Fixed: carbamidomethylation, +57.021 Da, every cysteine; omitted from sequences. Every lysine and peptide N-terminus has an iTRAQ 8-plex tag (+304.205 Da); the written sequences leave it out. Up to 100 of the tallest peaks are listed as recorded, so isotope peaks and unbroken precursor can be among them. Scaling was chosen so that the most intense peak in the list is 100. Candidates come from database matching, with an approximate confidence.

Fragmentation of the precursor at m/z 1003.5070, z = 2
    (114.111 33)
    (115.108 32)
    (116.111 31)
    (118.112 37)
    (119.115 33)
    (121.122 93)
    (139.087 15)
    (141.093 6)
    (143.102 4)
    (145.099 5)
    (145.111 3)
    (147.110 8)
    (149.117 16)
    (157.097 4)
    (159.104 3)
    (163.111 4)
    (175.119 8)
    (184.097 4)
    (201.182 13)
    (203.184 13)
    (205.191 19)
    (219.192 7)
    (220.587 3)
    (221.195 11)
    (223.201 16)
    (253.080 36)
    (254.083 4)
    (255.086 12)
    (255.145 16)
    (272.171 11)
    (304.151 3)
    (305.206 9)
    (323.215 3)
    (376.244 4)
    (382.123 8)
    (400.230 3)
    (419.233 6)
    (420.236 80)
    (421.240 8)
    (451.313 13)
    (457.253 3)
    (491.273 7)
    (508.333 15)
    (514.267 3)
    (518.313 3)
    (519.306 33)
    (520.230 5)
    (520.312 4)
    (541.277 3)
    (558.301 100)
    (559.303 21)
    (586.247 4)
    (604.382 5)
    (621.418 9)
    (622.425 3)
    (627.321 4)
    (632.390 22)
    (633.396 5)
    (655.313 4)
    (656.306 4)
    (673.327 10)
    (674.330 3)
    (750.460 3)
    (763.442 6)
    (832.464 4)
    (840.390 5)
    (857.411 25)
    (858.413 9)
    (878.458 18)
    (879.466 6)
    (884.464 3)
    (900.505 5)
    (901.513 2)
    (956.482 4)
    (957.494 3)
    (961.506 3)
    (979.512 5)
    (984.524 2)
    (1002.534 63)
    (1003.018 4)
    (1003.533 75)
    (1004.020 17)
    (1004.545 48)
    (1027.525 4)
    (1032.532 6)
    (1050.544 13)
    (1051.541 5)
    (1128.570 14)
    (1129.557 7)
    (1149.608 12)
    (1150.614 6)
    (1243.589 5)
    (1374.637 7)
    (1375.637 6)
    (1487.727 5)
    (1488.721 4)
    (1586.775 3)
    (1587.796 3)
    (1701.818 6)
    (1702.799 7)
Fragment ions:
114.111 reporter
115.108 reporter
116.111 reporter
118.112 reporter
119.115 reporter
121.122 reporter
175.119 y1+
255.145 y2-NH3+
272.171 y2+
400.230 y3+
420.236 b1+
421.240 b1+ iso1
457.253 y4+
514.267 y10++
519.306 b2+
520.312 b2+ iso1
541.277 y5-NH3+
558.301 y5+
559.303 y5+ iso1
586.247 PSN(deam)TGQ internal
632.390 b3+
633.396 b3+ iso1
655.313 y6-H2O+
656.306 y6-NH3+
673.327 y6+
674.330 y6+ iso1
763.442 b4+
840.390 y8-NH3+
857.411 y8+
858.413 y8+ iso1
878.458 b5+
879.466 b5+ iso1
956.482 y9+
957.494 y9+ iso1
961.506 b6-H2O+
979.512 b6+
1027.525 y10+
1032.532 b7-H2O+
1050.544 b7+
1051.541 b7+ iso1
1128.570 y11+
1149.608 b8+
1150.614 b8+ iso1
1243.589 y12+
1374.637 y13+
1375.637 y13+ iso1
1487.727 y14+
1488.721 y14+ iso1
1586.775 y15+
Interpretation: DVIMDTAVPSN(deam)TGQPR, almost certain, 99%
Precursor error: -4.9 ppm
Intensity explained: 58%
Backbone bonds with an ion: 14 of 15
Source protein: Putative basement membrane-specific heparan sulfate proteoglycan core protein isoform X11 (C7M84_005268, A0A3R7SUV3)
Taxon: Penaeus vannamei
Observed mass: 2004.999 Da

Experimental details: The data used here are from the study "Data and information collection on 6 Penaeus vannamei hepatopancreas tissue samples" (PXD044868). Sample: Penaeus vannamei. Conditions of this sample: material: hepatopancreas; treatment: white spot syndrome virus infection; time: 12 h post infection. Digestion enzyme: trypsin. Instrument | Q Exactive HF.